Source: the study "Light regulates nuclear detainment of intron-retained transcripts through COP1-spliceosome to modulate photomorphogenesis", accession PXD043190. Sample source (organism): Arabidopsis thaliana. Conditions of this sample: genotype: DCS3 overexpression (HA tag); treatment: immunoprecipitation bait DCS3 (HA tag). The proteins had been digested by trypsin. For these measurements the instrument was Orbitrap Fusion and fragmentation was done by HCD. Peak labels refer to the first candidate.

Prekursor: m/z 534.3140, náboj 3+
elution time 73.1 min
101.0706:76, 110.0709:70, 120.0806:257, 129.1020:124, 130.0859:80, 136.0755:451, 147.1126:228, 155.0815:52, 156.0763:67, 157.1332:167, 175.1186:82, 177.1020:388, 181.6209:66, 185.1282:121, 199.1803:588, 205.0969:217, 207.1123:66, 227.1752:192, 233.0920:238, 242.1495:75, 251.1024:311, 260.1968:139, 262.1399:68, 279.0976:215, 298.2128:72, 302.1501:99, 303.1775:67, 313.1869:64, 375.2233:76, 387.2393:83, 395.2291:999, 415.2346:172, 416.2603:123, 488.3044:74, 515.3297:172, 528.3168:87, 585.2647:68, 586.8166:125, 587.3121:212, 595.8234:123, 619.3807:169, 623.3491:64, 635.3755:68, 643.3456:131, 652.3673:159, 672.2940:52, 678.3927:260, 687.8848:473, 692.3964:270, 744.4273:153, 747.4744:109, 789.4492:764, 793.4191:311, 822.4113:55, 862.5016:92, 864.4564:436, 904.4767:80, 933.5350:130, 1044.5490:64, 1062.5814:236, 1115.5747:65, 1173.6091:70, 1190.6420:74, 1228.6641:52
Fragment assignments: y(1) +K (147.1126) | y(2) +I (260.1968) | y(5) +PYV (619.3807) | y(6) +K (747.4744) | y(7) +D (862.5016) | y(8) +A (933.5350) | y(9) +E (1062.5814) | y(10) +Q (1190.6420) | y(10)(2+) (595.8234) | y(11)(2+) +L (652.3673) | y(12)(2+) +A (687.8848) | y(13)(2+) +L (744.4273) | b(2) +LL (227.1752) | b(3) +A (298.2128) | y(1)-H2O (129.1020) | y(1)-NH3 (130.0859) | y(10)-NH3 (1173.6091) | y(10)-H2O(2+) (586.8166) | y(10)-NH3(2+) (587.3121) | a(2) (199.1803) | parent-H2O(3+) (528.3168) | internal ALQ (313.1869) | imm(Q) (101.0706) | imm(Y) (136.0755)
First choice: LLALQEADKPYVIK
Estimated confidence: 0.99
Other candidates: none in contention
Modifications: none; Formula: C75H125N17O21; Calculated monoisotopic mass: 1599.9236 Da; Backbone bonds with an ion: 11 of 13; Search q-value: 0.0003; Measured neutral mass: 1599.920 Da